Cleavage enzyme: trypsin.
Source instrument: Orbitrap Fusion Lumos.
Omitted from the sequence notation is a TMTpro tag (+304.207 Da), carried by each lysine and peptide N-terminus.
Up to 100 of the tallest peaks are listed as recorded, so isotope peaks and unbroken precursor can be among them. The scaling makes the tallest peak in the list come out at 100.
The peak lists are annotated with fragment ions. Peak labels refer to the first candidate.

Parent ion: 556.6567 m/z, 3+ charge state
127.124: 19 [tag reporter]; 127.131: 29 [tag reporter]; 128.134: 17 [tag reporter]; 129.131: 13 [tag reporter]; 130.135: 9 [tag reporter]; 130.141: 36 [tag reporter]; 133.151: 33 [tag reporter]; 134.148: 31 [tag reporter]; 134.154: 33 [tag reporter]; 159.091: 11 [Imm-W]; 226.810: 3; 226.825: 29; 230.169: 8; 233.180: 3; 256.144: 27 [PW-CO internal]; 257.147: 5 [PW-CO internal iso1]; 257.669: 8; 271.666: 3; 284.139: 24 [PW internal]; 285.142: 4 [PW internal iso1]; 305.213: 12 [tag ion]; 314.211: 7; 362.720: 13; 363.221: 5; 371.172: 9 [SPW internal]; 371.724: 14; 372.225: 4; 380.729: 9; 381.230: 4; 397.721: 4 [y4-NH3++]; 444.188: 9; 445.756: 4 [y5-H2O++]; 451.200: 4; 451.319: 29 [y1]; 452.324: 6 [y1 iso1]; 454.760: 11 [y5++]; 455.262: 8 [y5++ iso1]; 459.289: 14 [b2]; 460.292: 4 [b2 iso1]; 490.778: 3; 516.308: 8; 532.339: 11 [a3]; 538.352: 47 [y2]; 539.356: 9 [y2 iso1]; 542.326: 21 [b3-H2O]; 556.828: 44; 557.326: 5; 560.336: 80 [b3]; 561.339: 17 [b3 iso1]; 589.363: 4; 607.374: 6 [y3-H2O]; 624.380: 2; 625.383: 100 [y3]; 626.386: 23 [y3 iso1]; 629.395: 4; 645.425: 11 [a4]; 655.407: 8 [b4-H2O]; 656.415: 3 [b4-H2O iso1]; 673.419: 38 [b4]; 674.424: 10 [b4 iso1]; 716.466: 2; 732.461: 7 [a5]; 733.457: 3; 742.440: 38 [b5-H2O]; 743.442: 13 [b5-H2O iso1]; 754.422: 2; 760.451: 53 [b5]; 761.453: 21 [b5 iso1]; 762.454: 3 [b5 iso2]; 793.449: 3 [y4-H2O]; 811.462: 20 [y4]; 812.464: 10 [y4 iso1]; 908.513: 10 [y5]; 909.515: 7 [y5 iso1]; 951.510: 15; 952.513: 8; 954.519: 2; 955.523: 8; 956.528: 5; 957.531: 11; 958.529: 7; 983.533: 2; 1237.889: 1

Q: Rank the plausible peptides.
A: PGTISPWSSK
Conf.: 99%

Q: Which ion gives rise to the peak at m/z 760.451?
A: It is b5 at m/z 760.451: the first 5 residues (PGTIS), charge 1+.

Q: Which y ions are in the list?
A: y1, y2, y3, y4 and y5.

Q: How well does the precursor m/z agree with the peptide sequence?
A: The theoretical m/z is 556.6586, which gives an error of -3.4 ppm.